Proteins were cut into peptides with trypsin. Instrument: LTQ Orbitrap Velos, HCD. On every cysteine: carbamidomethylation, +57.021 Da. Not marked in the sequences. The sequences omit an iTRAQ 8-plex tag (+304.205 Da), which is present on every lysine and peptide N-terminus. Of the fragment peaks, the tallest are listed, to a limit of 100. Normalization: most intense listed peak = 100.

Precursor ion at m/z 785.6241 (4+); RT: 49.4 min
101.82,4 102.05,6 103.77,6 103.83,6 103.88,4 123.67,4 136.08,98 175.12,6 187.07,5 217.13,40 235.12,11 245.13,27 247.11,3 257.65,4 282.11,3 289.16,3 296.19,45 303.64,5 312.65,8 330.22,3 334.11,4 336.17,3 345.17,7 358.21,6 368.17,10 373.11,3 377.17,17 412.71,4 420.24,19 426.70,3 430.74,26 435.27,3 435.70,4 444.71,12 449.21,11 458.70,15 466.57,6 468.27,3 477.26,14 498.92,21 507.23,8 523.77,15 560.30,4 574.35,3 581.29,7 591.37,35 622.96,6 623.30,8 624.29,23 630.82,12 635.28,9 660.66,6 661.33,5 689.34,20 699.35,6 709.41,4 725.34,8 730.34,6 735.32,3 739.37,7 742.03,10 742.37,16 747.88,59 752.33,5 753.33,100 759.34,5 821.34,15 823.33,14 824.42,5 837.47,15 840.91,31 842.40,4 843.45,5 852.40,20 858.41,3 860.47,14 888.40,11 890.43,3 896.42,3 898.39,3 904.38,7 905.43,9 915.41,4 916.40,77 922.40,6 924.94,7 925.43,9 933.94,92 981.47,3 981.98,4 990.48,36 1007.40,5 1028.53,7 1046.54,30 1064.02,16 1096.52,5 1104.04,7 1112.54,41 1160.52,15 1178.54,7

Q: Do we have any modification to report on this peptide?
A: Yes. To be listed: oxidation on M3.

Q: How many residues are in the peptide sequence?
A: The peptide is 25 residues long.

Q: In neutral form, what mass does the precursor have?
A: (m/z − 1.00728) × 4 = 3138.467 Da.

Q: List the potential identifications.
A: DGM[Oxidation]EYPFIGEGEPHVDGEPGDLRFR
Estimated confidence: confident

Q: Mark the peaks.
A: immonium E (102.05); immonium Y (136.08); y1 (175.12); GE internal (187.07); PF-28 internal (217.13); PH internal (235.12); PF internal (245.13); y4(2+) (296.19); GM[Oxidation]E internal (334.11); PFI internal (358.21); b1 (420.24); y7(2+) (430.74); PHVD internal (449.21); y12(3+) (466.57); b2 (477.26); y13(3+) (498.92); y9(2+) (523.77); b3-64 (560.30); y4-17 (574.35); y10(2+) (581.29); y4 (591.37); y17(3+) (622.96); y17(3+) iso1 (623.30); b3 (624.29); y11(2+) (630.82); PHVDGE internal (635.28); y18(3+) (660.66); b4-64 (689.34); y12(2+) (699.35); a4 (725.34); b4-18 (735.32); y13-17(2+) (739.37); y20(3+) (742.03); y20(3+) iso1 (742.37); y13(2+) (747.88); b4 (753.33); y15(2+) (840.91); y7-17 (843.45); b5-64 (852.40); y7 (860.47); y23(3+) (888.40); y16-18(2+) (896.42); b5-18 (898.39); y16(2+) (905.43); b5 (916.40); y17-18(2+) (924.94); y17-17(2+) (925.43); y17(2+) (933.94); y18-18(2+) (981.47); y18-18(2+) iso1 (981.98); y18(2+) (990.48); y9-18 (1028.53); y9 (1046.54); y19(2+) (1064.02); b7-64 (1096.52); y20-17(2+) (1104.04); y20(2+) (1112.54); b7 (1160.52)